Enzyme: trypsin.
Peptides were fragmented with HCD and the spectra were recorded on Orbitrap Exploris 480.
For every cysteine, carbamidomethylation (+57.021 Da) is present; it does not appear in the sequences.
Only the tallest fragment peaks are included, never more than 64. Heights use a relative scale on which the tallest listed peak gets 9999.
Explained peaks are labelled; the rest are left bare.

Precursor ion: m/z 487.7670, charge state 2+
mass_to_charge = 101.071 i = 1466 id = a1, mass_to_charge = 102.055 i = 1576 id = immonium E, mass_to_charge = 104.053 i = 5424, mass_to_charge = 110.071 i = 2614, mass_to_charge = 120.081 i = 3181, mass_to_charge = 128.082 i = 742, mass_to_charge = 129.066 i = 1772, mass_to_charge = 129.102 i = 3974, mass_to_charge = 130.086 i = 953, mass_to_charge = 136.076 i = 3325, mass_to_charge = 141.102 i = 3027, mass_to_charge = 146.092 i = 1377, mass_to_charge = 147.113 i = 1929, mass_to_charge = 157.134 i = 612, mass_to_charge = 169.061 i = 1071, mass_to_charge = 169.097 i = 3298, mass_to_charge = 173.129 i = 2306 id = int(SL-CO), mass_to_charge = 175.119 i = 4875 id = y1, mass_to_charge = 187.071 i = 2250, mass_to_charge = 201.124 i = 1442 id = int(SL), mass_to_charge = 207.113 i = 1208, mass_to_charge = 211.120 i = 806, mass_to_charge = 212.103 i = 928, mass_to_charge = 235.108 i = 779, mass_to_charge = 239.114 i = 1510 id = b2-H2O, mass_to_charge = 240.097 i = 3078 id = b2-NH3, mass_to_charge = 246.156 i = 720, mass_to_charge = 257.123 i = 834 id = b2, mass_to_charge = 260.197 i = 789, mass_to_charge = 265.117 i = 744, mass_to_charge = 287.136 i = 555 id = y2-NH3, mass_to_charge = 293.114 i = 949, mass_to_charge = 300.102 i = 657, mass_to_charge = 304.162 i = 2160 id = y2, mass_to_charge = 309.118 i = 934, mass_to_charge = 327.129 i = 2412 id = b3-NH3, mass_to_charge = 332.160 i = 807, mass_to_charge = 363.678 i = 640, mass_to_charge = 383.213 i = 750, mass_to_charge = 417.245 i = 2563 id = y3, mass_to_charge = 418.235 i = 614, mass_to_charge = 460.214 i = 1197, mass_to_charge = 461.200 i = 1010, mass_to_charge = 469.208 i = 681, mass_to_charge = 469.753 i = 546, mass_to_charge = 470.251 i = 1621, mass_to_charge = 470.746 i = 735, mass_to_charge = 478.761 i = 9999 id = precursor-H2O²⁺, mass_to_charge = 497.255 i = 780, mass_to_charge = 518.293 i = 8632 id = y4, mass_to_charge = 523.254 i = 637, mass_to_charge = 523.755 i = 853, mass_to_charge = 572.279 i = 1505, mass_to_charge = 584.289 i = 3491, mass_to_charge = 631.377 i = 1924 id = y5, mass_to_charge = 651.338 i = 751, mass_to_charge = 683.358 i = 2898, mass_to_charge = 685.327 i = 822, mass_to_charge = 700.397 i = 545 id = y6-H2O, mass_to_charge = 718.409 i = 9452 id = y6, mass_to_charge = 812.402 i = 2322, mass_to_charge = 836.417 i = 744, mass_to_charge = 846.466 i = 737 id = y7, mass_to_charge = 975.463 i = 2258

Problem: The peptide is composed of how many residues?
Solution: Its length is 8 residues.

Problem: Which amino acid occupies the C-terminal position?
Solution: R = arginine.

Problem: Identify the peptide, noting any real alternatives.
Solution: QQSLTIER
Confidence: 99%